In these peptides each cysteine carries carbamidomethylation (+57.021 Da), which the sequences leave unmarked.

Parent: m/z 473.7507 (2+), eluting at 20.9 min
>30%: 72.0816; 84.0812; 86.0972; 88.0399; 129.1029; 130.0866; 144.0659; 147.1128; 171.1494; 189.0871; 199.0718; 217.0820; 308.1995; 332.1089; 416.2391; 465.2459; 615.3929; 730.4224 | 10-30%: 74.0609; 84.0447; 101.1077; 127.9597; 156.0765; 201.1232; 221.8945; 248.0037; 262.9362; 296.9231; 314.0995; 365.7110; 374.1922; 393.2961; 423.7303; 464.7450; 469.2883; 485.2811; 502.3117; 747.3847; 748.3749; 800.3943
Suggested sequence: DTDIRAQK
Estimated confidence: high, 99%
Modifications: none
Precursor mass error: -1.2 ppm
Protein: Inosine-5'-monophosphate dehydrogenase (guaB, P65169)
Location: 231-238
Protein's organism: Staphylococcus aureus
Order taken from the database: R5-Q7
Fragment ions:
a2	189.0871
y1-18	129.1029
y7(2+)	416.2391
Imm-K-17	84.0812
y5(2+)	308.1995
y6	730.4224
b2	217.0820
y1	147.1128
y5	615.3929
Imm-L/I	86.0972
b2-18	199.0718
a1	88.0399
y1-17	130.0866
prec-17(2+)	465.2459
b3	332.1089
y4	502.3117
prec-18(2+)	464.7450
y6(2+)	365.7110
b7	800.3943
Imm-Q-17	84.0447
Imm-K	101.1077
int(IRAQ)	469.2883
Imm-T	74.0609
b3-18	314.0995
y4-17	485.2811

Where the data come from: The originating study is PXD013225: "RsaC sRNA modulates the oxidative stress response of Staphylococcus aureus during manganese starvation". The sample material stems from Staphylococcus aureus. Sample conditions: material: cytoplasmic proteins; method: label-free nanoLC-MS/MS. Proteolysis: trypsin.